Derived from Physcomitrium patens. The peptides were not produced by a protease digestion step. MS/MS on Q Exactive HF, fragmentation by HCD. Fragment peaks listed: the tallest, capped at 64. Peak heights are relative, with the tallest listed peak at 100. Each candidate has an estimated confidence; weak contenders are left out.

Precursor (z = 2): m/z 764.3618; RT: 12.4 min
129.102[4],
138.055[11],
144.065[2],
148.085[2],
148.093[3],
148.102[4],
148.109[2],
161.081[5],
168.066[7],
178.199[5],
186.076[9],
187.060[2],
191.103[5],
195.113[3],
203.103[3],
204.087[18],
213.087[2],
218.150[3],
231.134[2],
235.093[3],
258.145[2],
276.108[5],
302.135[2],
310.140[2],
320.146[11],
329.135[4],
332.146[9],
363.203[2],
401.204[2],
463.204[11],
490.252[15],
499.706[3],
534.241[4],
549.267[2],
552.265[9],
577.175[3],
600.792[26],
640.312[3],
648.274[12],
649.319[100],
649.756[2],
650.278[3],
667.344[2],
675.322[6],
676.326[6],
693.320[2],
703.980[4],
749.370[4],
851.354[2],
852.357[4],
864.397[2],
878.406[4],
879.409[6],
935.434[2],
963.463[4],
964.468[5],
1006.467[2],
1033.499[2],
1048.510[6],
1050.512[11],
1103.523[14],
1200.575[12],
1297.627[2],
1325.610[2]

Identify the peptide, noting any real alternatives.
ETPPPAADSKPTTTD
Confidence in the match: 99%

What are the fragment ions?
235.093 y2, 534.241 y5, 749.370 y7, 864.397 y8, 935.434 y9, 1006.467 y10, 1103.523 y11, 552.265 y11++, 1200.575 y12, 600.792 y12++, 1297.627 y13, 649.319 y13++, 640.312 y13-H2O++, 213.087 b2-H2O, 310.140 b3-H2O, 203.103 a2, 195.113 int PP, 363.203 int PPPA, 401.204 int PTTT, 549.267 int PPPAAD

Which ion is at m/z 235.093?
Ion: y2. m/z: 235.093. Corresponds to the last 2 residues (TD), charge 1+.

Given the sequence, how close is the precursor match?
The m/z should be 764.3623 in theory, so the error is -0.6 ppm.

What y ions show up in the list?
y2, y5, y7, y8, y9, y10, y11, y12 and y13.

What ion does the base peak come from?
The peak at m/z 649.319 belongs to y13++, i.e. the last 13 residues (PPPAADSKPTTTD), charge 2+.